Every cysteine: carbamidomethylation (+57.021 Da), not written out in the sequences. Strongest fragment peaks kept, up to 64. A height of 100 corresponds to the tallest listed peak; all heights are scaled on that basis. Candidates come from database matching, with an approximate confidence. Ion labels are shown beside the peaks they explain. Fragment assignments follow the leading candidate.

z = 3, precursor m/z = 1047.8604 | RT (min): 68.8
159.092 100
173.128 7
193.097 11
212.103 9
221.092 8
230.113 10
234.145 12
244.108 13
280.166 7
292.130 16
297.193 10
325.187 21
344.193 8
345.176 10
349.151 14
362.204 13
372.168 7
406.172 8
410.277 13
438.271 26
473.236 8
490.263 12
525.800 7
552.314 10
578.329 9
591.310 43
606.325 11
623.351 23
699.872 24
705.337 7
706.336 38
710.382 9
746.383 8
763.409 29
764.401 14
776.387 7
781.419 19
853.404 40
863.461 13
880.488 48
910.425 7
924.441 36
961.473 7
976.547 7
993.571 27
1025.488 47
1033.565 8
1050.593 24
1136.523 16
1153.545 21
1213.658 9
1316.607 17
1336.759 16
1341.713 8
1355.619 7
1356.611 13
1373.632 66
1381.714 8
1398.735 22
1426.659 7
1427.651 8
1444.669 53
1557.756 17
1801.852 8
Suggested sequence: unknown
Neutral mass: 3140.559 Da

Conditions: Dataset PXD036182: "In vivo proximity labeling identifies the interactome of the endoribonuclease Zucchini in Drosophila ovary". The analysed material came from Drosophila melanogaster. Proteolytic enzyme: trypsin. The measurements used Orbitrap Eclipse as the mass spectrometer and HCD for fragmentation.